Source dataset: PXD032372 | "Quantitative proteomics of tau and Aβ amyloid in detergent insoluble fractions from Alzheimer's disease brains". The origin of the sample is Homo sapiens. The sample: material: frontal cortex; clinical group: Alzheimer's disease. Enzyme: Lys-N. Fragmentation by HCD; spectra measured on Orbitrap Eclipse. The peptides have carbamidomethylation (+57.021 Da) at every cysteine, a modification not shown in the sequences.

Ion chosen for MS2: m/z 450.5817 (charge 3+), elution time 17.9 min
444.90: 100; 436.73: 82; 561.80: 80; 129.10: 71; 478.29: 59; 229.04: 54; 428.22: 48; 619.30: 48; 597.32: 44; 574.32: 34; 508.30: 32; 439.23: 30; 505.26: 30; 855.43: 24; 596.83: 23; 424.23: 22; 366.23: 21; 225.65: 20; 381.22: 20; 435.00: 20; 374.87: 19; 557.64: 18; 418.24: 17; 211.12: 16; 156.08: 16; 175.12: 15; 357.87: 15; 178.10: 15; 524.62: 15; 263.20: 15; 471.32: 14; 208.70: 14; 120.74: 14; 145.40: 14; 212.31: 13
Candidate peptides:
  ARLHPRAVNCR [99%]
Modified residues: only the fixed ones
Molecular formula: C55H96N24O14S
Share of listed intensity explained: 53%
Bonds covered: 6 of 10
Protein match: Ubiquitin-ribosomal protein eL40 fusion protein (UBA52, P62987)
Measured neutral mass: 1348.723 Da
Specificity: one end was not made by the enzyme
Order not shown by the fragments: A1-R2, P5-R6, A7-N9
Peaks accounted for: prec-NH3³⁺ (444.90); y7²⁺ (436.73); y9²⁺ (561.80); b4 (478.29); y7-NH3²⁺ (428.22); y5 (619.30); b9²⁺ (508.30); y8²⁺ (505.26); y7-NH3 (855.43); b6²⁺ (366.23); y9³⁺ (374.87); b2-NH3 (211.12); y1 (175.12)